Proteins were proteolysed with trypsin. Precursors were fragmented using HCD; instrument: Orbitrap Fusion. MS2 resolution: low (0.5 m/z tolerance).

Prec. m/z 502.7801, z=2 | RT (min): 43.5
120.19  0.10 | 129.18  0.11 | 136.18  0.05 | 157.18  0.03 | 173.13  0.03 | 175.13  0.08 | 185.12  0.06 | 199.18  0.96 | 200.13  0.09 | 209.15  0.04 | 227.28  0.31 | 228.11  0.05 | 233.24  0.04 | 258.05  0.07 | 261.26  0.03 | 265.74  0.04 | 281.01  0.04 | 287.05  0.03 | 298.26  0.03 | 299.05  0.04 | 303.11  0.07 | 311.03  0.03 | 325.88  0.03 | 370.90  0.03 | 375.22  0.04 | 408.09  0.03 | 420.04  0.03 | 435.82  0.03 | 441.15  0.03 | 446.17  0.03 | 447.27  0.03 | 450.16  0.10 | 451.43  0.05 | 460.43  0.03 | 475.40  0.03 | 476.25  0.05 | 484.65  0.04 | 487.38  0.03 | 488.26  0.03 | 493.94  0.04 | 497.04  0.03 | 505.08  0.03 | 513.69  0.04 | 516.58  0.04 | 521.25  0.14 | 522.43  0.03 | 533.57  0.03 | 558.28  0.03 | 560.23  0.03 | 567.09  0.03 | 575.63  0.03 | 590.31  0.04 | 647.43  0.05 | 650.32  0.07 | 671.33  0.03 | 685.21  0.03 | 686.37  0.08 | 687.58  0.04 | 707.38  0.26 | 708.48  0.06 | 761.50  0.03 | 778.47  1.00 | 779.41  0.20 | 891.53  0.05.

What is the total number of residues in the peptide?
Peptide length = 10 residues.

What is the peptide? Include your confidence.
LIAGEAFGAR
Confidence: 0.99

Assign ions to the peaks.
120.19 Imm-F
157.18 y1-H2O
175.13 y1
199.18 a2
209.15 b2-H2O
227.28 b2
298.26 b3
303.11 y3
450.16 y4
521.25 y5
522.43 y5 M+1
650.32 y6
707.38 y7
708.48 y7 M+1
778.47 y8
779.41 y8 M+1
891.53 y9